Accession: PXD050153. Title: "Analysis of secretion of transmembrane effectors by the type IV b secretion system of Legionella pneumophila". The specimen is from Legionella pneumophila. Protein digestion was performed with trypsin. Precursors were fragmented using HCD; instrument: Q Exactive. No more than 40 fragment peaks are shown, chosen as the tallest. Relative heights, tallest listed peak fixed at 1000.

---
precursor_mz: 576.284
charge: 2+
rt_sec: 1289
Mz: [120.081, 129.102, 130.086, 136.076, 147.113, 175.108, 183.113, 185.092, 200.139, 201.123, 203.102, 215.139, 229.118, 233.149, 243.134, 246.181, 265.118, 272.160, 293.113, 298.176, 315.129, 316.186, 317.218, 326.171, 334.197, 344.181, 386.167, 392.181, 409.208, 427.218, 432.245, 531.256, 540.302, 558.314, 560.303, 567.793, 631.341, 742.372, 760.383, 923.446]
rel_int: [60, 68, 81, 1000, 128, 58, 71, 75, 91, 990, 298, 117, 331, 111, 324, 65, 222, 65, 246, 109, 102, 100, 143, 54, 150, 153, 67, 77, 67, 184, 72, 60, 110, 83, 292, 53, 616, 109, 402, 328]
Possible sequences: {"DLYEAGADAVK": "99%"}
Modifications: none; Chemical formula: C50H78N12O19; Explained intensity: 68%; Bond coverage: 8 of 10; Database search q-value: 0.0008; Protein: Inosine-5'-monophosphate dehydrogenase (guaB, A0A2S6EYA9); Measured neutral mass: 1150.553 Da
Peak identities: 129.102 = y1-18, 130.086 = y1-17, 136.076 = Imm-Y, 147.113 = y1, 201.123 = a2, 229.118 = b2, 246.181 = y2, 265.118 = YE-28 internal, 293.113 = YE internal, 315.129 = AGAD internal, 317.218 = y3, 392.181 = b3, 432.245 = y4, 560.303 = y6, 631.341 = y7, 742.372 = y8-18, 760.383 = y8, 923.446 = y9